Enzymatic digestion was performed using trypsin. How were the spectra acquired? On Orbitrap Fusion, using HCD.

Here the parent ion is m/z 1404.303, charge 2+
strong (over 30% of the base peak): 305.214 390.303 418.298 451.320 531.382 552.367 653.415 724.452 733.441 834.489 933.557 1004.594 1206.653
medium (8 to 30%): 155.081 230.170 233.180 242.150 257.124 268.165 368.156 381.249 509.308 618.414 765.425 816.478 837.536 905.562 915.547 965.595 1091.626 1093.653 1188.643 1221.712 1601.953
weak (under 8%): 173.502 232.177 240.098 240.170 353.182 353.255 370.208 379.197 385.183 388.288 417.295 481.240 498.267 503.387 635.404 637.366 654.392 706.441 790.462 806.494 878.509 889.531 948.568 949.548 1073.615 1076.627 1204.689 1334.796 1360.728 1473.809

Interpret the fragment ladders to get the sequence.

Since the precursor at m/z 1404.303 has charge 2+, its neutral mass is 2806.591 Da.

y ions: C-terminus first, starting mass water plus a proton (19.018):
y1 451.320: +432.302 = K(+304.21)
y2 552.367: +101.047 = T
y3 653.415: +101.048 = T
y4 724.452: +71.037 = A
y5 837.536: +113.084 = L/I
y6 965.595: +128.059 = Q
y7 1093.653: +128.058 = Q
y8 1221.712: +128.059 = Q
y9 1334.796: +113.084 = L/I
y(n) 1601.953: +267.157 = a gap, not read here
Remaining mass between the last y ion and MH+: 1205.65 = a gap, not read here

Here is the b series, read from the N-terminus and starting from a proton (1.007):
b1 418.298: +417.291 = L/I with the terminal +304.21
b2 531.382: +113.084 = L/I
b3 618.414: +87.032 = S
b4 733.441: +115.027 = D
b5 834.489: +101.048 = T
b6 933.557: +99.068 = V
b7 1004.594: +71.037 = A
b8 1091.626: +87.032 = S
b9 1206.653: +115.027 = D
b11 1360.728: +154.075 = possibly G + P (order not shown)
b12 1473.809: +113.081 = L/I

These steps get as far as (tmtpro)-LLSDTVASD<gap 154.075>LLQQQLATTK(tmtpro), leaving the gaps open. Read L as L or I.

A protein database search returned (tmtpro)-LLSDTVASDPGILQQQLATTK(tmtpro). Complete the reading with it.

154.075: PG, 154.074 by calculation
Its calculated mass is 2806.594 Da, and the precursor gives 2806.591.

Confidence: 99%
Fragment matches:
m/z 451.320: y1
m/z 552.367: y2
m/z 653.415: y3
m/z 724.452: y4
m/z 837.536: y5
m/z 965.595: y6
m/z 1093.653: y7
m/z 1221.712: y8
m/z 1334.796: y9
m/z 1601.953: y12
m/z 418.298: b1
m/z 531.382: b2
m/z 618.414: b3
m/z 733.441: b4
m/z 834.489: b5
m/z 933.557: b6
m/z 1004.594: b7
m/z 1091.626: b8
m/z 1206.653: b9
m/z 1360.728: b11
m/z 1473.809: b12
m/z 635.404: y3-H2O
m/z 706.441: y4-H2O
m/z 948.568: y6-NH3
m/z 1076.627: y7-NH3
m/z 1204.689: y8-NH3
m/z 816.478: b5-H2O
m/z 915.547: b6-H2O
m/z 1073.615: b8-H2O
m/z 1188.643: b9-H2O
m/z 390.303: a1
m/z 503.387: a2
m/z 806.494: a5
m/z 905.562: a6
m/z 155.081: int(PG)
m/z 242.150: int(LQ)
m/z 257.124: int(QQ)
m/z 268.165: int(PGI)
m/z 370.208: int(LQQ)
m/z 381.249: int(PGIL)
m/z 385.183: int(QQQ)
m/z 498.267: int(LQQQ)
m/z 509.308: int(PGILQ)
m/z 637.366: int(PGILQQ)
m/z 305.214: whole tag